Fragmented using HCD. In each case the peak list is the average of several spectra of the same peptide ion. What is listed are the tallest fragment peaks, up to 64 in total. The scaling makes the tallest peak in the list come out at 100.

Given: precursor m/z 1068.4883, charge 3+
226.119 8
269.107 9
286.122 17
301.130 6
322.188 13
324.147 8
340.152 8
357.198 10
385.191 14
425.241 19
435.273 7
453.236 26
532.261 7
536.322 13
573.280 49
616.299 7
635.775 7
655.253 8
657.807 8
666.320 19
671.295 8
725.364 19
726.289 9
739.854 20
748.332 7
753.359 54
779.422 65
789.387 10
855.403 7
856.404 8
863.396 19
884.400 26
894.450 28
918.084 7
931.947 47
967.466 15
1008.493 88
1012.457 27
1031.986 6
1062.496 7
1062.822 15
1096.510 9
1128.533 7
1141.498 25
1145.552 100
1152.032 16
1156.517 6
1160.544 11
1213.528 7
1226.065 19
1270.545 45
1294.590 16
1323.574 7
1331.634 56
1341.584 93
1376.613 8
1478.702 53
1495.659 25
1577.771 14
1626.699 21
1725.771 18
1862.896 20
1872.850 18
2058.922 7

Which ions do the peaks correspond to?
{"226.119": "internal-APG", "269.107": "internal-HM", "286.122": "internal-PGM", "301.130": "internal-YH", "322.188": "y2", "324.147": "internal-WH", "340.152": "b3", "385.191": "internal-PGMV", "425.241": "a4", "435.273": "y3", "453.236": "b4", "532.261": "internal-PGMVF", "536.322": "y4", "573.280": "y9++", "616.299": "b5", "635.775": "b10++", "657.807": "y10-NH3++", "666.320": "y10++", "671.295": "b11++", "725.364": "a6", "739.854": "y11++", "748.332": "b13++", "753.359": "b6", "779.422": "y6", "789.387": "y12++", "856.404": "a7", "884.400": "b7", "894.450": "y7", "931.947": "y15++", "967.466": "y16++", "1008.493": "y8", "1012.457": "b8", "1031.986": "y17++", "1062.496": "p-H2O+++", "1062.822": "p-NH3+++", "1096.510": "y18++", "1128.533": "y9-NH3", "1141.498": "b9", "1145.552": "y9", "1152.032": "y19-NH3++", "1160.544": "y19++", "1226.065": "y20++", "1270.545": "b10", "1294.590": "y21++", "1323.574": "b11-H2O", "1331.634": "y10", "1341.584": "b11", "1478.702": "y11", "1495.659": "b13", "1577.771": "y12", "1626.699": "b14", "1725.771": "b15", "1862.896": "y15", "1872.850": "b16", "2058.922": "b17"}

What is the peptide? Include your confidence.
{"Q[Gln->pyro-Glu]LDLYHMQEEAPGMVFWHNDGWTIFR": "very high, 99%"}

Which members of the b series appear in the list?
b3, b4, b5, b6, b7, b8, b9, b10, b11, b13, b14, b15, b16 and b17.